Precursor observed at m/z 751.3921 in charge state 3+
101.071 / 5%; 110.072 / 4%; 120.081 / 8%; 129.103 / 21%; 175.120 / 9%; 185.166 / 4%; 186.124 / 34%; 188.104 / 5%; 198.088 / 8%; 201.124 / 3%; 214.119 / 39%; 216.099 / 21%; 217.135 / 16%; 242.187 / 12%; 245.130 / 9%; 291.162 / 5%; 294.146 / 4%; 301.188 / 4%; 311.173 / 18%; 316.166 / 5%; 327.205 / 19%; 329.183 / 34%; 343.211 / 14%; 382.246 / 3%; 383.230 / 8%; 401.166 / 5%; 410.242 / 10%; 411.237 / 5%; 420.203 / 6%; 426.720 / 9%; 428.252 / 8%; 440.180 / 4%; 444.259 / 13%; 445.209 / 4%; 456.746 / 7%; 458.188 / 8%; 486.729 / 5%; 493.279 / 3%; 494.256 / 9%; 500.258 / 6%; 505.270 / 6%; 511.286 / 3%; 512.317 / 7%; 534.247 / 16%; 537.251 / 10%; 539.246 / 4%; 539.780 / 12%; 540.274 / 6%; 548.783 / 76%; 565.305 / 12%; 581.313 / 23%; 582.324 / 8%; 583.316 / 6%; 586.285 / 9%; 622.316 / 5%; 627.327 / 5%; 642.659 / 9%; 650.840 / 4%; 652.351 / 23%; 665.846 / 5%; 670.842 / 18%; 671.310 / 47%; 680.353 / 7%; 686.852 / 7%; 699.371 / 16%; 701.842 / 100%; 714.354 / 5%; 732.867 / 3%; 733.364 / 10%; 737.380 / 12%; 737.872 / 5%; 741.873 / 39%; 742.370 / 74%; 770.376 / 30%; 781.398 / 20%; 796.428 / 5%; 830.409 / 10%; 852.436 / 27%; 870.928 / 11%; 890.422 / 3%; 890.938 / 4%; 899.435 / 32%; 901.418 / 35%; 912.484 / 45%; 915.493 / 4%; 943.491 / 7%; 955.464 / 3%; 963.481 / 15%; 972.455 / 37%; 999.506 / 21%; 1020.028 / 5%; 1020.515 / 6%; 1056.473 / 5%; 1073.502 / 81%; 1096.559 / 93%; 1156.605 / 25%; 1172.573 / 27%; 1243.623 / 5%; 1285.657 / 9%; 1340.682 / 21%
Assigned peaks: 175.120 [y1]; 343.211 [y3]; 444.259 [y4]; 581.313 [y5]; 291.162 [y5(2+)]; 652.351 [y6]; 781.398 [y7]; 852.436 [y8]; 426.720 [y8(2+)]; 999.506 [y9]; 500.258 [y9(2+)]; 1096.559 [y10]; 548.783 [y10(2+)]; 1243.623 [y11]; 622.316 [y11(2+)]; 1340.682 [y12]; 670.842 [y12(2+)]; 870.928 [y16(2+)]; 899.435 [y17(2+)]; 963.481 [y18(2+)]; 642.659 [y18(3+)]; 1020.028 [y19(2+)]; 680.353 [y19(3+)]; 214.119 [b2]; 327.205 [b3]; 512.317 [b5]; 912.484 [b9]; 456.746 [b9(2+)]; 505.270 [b10(2+)]; 1156.605 [b11]; 627.327 [b12(2+)]; 539.780 [y10-H2O(2+)]; 540.274 [y10-NH3(2+)]; 770.376 [y14-NH3(2+)]; 890.422 [y17-H2O(2+)]; 186.124 [a2]; 217.135 [internal-PF-CO]; 242.187 [internal-LK]; 245.130 [internal-PF]; 316.166 [internal-PFA]; 401.166 [internal-PSTD]; 445.209 [internal-PFAE]; 110.072 [immonium H]; 120.081 [immonium F]
Suggested sequence: NVLKGPSTDPFPFAEAHTPAR
Posterior probability: 99%
Lower-ranked matches: none
Calculated mass: 2251.1386 Da
Precursor error: +7.1 ppm
Explained intensity: 48%
Protein match: Hydrogenase, CooX subunit, putative (DVU_2289, Q729R0)
Protein positions: 11-31
Species: Nitratidesulfovibrio vulgaris
Precursor neutral mass: 2251.154 Da
Another precursor seems to contribute: QSLVTAMVHNMNR (2+, m/z 750.88): 216.099 [b2]; 329.183 [b3]; 420.203 [y3]; 428.252 [b4]; 534.247 [y4]; 671.310 [y5]; 901.418 [y7]; 972.455 [y8]; 1073.502 [y9]; 1172.573 [y10]; 1285.657 [y11]

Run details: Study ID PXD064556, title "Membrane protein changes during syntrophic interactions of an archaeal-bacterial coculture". Species in the dataset: Nitratidesulfovibrio vulgaris str. Hildenborough and Methanococcus maripaludis S2. Sample details: material: whole cells; medium: CCMA medium, anaerobic, 37 °C; time: stationary phase. Enzymatic digestion was performed using trypsin. Spectra from Orbitrap Exploris 480, fragmentation method HCD.